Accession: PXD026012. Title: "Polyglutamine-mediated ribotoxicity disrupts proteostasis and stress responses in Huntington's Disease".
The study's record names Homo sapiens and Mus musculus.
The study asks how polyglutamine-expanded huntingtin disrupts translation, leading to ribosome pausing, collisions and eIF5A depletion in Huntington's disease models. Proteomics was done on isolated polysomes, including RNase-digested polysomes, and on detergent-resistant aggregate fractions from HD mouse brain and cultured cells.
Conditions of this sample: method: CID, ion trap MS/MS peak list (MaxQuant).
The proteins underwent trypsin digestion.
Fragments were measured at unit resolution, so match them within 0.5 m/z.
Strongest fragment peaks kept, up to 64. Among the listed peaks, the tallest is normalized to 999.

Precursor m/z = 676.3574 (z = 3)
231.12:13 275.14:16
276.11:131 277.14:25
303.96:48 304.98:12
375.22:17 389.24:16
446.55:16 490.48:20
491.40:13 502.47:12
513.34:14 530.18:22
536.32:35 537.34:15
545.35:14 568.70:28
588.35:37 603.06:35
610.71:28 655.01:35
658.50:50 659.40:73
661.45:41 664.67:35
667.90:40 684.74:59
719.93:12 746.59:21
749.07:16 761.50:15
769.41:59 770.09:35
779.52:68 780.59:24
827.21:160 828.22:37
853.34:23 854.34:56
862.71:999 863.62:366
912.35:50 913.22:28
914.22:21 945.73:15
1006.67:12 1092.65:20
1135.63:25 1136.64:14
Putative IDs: {"[Carbamidomethyl]-FVADGIFKAELNEFLTR": "80%"}
Peak labels: 276.11 y2; 303.96 b2; 536.32 y4; 537.34 y4 iso1; 610.71 y10++; 746.59 b13++; 769.41 y13++; 779.52 y6; 780.59 y6 iso1; 827.21 y14++; 862.71 y15++; 1135.63 b10; 1136.64 b10 iso1